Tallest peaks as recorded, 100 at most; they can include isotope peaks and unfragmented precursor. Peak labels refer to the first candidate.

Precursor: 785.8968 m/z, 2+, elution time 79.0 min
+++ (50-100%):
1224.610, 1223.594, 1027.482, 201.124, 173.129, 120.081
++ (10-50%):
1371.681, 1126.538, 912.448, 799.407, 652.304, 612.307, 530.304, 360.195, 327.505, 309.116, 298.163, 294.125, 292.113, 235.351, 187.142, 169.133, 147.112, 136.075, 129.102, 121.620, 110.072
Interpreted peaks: 360.195: y3, 652.304: y5, 912.448: y7, 1027.482: y8, 1126.538: y9, 1223.594: y10, 612.307: y10^2, 201.124: b2, 173.129: a2, 120.081: Imm-F, 136.075: Imm-Y
Match: TVFPVDFIYEGQR (0.99)
Modifications: none
Explained intensity: 55%
Backbone bonds with an ion: 7 of 12
Protein match: Uncharacterized protein (ASPBRDRAFT_341015, A0A1L9U753)
Location: 605-617
Organism: Aspergillus brasiliensis
Neutral mass: 1569.779 Da

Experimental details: Organism(s): Aspergillus brasiliensis CBS 101740. Conditions of this sample: strain: CBS 101740; material: conidia; treatment: pulsed light; dose: 1.24 J/cm2. For digestion, trypsin was used. Spectrometer: Q Exactive HF.